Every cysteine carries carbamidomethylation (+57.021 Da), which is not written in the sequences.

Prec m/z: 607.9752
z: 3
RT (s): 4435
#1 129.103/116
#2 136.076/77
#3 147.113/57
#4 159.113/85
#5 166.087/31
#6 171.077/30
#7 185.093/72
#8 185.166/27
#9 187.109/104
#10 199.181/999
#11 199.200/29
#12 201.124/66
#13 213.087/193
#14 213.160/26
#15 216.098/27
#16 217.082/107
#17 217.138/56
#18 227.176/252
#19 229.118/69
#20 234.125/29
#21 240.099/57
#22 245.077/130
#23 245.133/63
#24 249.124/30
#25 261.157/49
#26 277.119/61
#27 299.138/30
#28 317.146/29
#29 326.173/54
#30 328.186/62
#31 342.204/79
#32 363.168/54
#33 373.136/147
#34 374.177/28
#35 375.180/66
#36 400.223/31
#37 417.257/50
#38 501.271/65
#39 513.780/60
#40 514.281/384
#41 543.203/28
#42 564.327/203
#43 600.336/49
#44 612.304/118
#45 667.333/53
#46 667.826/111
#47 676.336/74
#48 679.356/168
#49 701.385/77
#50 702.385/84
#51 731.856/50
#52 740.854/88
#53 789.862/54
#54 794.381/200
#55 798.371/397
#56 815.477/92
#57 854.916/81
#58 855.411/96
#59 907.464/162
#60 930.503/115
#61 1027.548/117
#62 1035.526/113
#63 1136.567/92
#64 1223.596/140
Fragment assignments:
mz,ion
147.11,y1
261.16,y2
417.26,y3
564.33,y4
679.36,y5
794.38,y6
907.46,y7
1035.53,y8
1136.57,y9
1223.60,y10
612.30,y10^2+
676.34,y11^2+
740.85,y12^2+
798.37,y13^2+
854.92,y14^2+
227.18,b2
342.20,b3
129.10,y1-H2O
667.33,y11-H2O^2+
667.83,y11-NH3^2+
731.86,y12-H2O^2+
789.86,y13-NH3^2+
199.18,a2
201.12,internal LD-CO
216.10,internal QS
217.08,internal DE-CO
229.12,internal LD
245.08,internal DE
299.14,internal QST-H2O
317.15,internal QST
373.14,internal DEQ
855.41,y14^2+ isotope
Possible sequences: {"LLDEQSTQIDDFRNK": "firm"}
PTMs: none
Monoisotopic mass: 1820.8905 Da
Cleavages seen: 14 of 14
Source protein: Tropomyosin (NEMVEDRAFT_v1g109978, A7S9G3)
Residues: 210-224
Organism: Nematostella vectensis
Observed mass: 1820.904 Da

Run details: The sample derives from Nematostella vectensis. Experimental condition: material: whole polyps (3 females pooled); strain: North Carolina population; treatment: control (20 °C, normal conditions). The enzyme used for digestion was trypsin. Mass spectrometer Q Exactive, fragmentation HCD.